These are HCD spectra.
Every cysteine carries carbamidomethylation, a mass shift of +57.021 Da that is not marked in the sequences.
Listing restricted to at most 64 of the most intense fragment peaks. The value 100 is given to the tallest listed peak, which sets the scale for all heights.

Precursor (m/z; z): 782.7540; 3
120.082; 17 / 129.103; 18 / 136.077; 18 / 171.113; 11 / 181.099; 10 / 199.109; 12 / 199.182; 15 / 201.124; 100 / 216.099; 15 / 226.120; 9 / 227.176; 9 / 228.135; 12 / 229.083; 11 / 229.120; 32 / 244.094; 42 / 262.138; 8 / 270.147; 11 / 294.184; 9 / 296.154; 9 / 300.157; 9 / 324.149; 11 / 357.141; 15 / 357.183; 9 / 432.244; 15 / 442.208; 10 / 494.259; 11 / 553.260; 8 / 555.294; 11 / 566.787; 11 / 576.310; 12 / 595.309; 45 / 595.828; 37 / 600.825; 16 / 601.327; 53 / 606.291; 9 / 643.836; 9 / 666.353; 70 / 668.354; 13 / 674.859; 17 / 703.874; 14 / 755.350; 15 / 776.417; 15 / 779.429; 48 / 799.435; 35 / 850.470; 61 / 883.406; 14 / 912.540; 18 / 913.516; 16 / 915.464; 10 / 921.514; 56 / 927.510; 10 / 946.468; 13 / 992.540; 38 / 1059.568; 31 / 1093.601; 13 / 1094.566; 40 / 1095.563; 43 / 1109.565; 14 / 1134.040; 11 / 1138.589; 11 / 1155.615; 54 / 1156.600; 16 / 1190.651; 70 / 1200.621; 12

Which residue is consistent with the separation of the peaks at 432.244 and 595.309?
Observed difference: 163.065. Matching residue: tyrosine (Y). Residue mass: 163.063.

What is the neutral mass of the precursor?
Subtract 1.00728 from the m/z and multiply the result by 3: 2345.240 Da.

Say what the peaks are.
262.138 [y2 +DK]; 432.244 [y4 +GL]; 595.309 [y5 +Y]; 666.353 [y6 +A]; 779.429 [y7 +I]; 850.470 [y8 +A]; 921.514 [y9 +A]; 992.540 [y10 +A]; 1093.601 [y11 +T]; 1190.651 [y12 +P]; 595.828 [y12^2]; 171.113 [b2 +GL]; 913.516 [b8]; 1156.600 [b10 +NE]; 129.103 [y1-18]; 1138.589 [b10-18]; 270.147 [int(PTA)]; 136.077 [Imm-Y]

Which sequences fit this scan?
1) GLNVM(ox)RIINEPTAAAIAYGLDK [90%]